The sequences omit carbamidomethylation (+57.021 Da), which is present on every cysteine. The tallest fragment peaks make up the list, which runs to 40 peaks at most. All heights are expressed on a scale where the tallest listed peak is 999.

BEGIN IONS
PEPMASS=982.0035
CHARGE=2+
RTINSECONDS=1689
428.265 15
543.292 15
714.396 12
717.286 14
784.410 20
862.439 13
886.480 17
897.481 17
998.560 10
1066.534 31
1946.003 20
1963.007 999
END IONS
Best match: LAYIADHLGFSWTELAR 60% / something unlisted 40%
Ions assigned:
y7 862.439
y9 1066.534
b7 784.410
b8 897.481
parent 1963.007

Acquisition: Material from Mus musculus was analysed. Conditions of this sample: extract: BONCAT-labelled protein enrichment (DBCO beads). Cleavage enzyme: trypsin. Spectrometer: timsTOF Pro.